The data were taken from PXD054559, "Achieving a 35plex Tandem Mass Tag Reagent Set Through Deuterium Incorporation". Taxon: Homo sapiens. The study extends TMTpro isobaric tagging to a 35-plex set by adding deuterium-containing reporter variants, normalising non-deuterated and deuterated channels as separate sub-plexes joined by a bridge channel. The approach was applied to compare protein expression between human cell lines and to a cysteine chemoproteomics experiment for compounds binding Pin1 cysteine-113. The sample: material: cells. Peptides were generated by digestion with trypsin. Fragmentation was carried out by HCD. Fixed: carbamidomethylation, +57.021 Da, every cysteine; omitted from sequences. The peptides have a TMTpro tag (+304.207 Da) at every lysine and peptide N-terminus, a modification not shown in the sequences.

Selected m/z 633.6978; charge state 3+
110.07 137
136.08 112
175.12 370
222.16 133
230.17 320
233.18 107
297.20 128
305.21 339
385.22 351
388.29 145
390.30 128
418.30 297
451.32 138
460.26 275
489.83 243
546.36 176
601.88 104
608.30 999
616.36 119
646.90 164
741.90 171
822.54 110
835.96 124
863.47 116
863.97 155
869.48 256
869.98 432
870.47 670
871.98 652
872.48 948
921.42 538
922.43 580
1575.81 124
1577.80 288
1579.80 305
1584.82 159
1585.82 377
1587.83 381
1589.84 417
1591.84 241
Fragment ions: 175.12 -> y1 +R | 608.30 -> y6 | 921.42 -> y9 +PTD | 418.30 -> b1 +L | 546.36 -> b2 +Q | 489.83 -> b3(2+) +K | 390.30 -> a1 | 305.21 -> tag ion | 922.43 -> y9 13C
Assignment: LQKPTDSTASSR
Match confidence: 0.90
PTMs: only the fixed ones
Elemental formula: C68[13C]14H141N19[15N]4O27
Precursor error: -0.1 ppm
Explained intensity: 31%
Bond coverage: 5 of 11
Organism: Homo sapiens
Neutral mass: 1898.072 Da
Order taken from the database: P4-D6, S7-S11